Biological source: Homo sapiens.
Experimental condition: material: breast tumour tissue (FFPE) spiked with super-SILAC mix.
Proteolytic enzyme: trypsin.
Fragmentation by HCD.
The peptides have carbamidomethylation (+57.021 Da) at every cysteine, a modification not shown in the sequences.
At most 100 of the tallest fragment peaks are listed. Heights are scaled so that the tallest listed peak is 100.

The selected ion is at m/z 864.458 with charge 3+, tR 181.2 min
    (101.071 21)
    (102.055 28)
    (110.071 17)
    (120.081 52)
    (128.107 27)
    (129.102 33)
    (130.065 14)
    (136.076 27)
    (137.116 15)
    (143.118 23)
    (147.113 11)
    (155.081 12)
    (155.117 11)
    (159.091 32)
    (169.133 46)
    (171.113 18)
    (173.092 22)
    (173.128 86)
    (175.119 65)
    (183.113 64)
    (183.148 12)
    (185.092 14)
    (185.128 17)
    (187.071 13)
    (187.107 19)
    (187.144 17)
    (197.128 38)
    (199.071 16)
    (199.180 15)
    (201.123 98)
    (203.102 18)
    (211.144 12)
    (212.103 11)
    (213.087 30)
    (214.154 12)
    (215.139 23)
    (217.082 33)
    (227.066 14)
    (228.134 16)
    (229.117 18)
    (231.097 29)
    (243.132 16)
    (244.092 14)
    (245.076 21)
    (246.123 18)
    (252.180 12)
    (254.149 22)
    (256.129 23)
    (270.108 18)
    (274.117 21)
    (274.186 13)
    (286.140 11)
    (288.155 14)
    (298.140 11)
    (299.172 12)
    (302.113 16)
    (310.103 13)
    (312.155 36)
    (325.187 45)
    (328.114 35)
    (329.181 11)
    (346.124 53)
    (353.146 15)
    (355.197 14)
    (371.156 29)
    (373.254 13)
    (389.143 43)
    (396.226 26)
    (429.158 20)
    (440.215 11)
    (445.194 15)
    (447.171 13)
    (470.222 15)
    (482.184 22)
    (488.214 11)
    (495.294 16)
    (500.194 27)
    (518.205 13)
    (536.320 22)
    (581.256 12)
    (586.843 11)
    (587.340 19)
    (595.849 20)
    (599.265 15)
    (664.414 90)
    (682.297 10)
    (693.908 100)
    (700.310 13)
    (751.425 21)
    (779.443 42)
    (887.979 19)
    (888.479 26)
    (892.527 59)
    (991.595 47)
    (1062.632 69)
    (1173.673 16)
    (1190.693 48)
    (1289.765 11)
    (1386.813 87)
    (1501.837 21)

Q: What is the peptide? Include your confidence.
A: VTEDTATVSWDPVQAVIDKYVVR
Confidence in the match: 99%

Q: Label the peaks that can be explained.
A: {"101.07": "Q immonium", "102.06": "E immonium", "136.08": "Y immonium", "143.12": "internal AV-CO", "155.08": "internal TA-H2O", "159.09": "W immonium", "169.13": "internal PV-CO", "171.11": "internal AV", "173.09": "internal TA", "173.13": "a2", "175.12": "y1", "183.11": "b2-H2O", "185.09": "internal DP-CO", "187.11": "internal VS", "197.13": "internal PV", "199.07": "internal DT-H2O", "201.12": "b2", "203.10": "internal TE-CO", "213.09": "internal DP", "217.08": "internal DT", "227.07": "internal ED-H2O", "228.13": "internal VQ", "229.12": "internal ID", "231.10": "internal TE", "245.08": "internal ED", "246.12": "internal SW-CO", "274.12": "internal SW", "274.19": "y2", "288.16": "internal TVS", "299.17": "internal VQA", "302.11": "internal WD", "312.16": "b3-H2O", "325.19": "internal PVQ", "328.11": "internal TED-H2O", "346.12": "internal TED", "373.25": "y3", "396.23": "internal PVQA", "440.22": "internal DPVQ", "445.19": "b4", "447.17": "internal TEDT", "488.21": "internal VSWD", "495.29": "internal PVQAV", "536.32": "y4", "586.84": "y10-H2O^2", "587.34": "y10-NH3^2", "595.85": "y10^2", "599.27": "b6-H2O", "664.41": "y5", "693.91": "y12^2", "700.31": "b7-H2O", "751.43": "y13^2", "779.44": "y6", "887.98": "y15^2", "888.48": "y15^2 isotope", "892.53": "y7", "991.60": "y8", "1062.63": "y9", "1173.67": "y10-NH3", "1190.69": "y10", "1289.77": "y11", "1386.81": "y12", "1501.84": "y13"}

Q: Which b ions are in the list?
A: b2 and b4.

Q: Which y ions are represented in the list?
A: y1, y2, y3, y4, y5, y6, y7, y8, y9, y10, y11, y12, y13 and y15.